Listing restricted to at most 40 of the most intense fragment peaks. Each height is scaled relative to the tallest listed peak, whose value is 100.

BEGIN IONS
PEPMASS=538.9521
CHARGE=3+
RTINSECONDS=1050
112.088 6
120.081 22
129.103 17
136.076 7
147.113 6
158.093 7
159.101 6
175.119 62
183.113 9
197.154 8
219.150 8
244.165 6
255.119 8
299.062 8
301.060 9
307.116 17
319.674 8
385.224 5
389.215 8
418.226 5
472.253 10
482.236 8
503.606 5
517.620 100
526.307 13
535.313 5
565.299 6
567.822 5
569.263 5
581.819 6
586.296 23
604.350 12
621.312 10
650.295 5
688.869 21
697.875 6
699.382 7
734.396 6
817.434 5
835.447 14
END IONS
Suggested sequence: [Gln->pyro-Glu]-QVRDRLTINM[Oxidation]VDR
Reliability: fairly confident, 90%
Other possibilities: none close
Mods: cyclisation to pyroglutamate on the N-terminus and oxidation on M10
Theoretical neutral mass: 1613.8308 Da
Precursor error: +2.3 ppm
Matched intensity: 57%
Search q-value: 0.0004
Order not shown by the fragments: Q1-D4, L6-I8, N9-M10, V11-D12
Labelled peaks: 112.09 -> R-NH3 immonium, 158.09 -> y1-NH3, 175.12 -> y1, 183.11 -> a2, 319.67 -> b5²⁺, 389.22 -> y3, 418.23 -> b7-NH3²⁺, 472.25 -> y4-CH4SO, 482.24 -> b4, 517.62 -> p-CH4SO³⁺, 586.30 -> y5-CH4SO, 621.31 -> b5-NH3, 650.30 -> y5, 699.38 -> y6-CH4SO, 734.40 -> b6-NH3, 835.45 -> b7-NH3

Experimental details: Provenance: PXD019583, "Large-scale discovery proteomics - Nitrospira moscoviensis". Origin (species): Nitrospira moscoviensis. Sample details: strain: M-1; genome: NZ_CP011801.1; material: cells; medium: NOB mineral salts medium with nitrite; setting: membrane bioreactor, steady state; extract: membrane protein fraction (DDM solubilised). Proteolysis was carried out with trypsin. Data were collected on Q Exactive.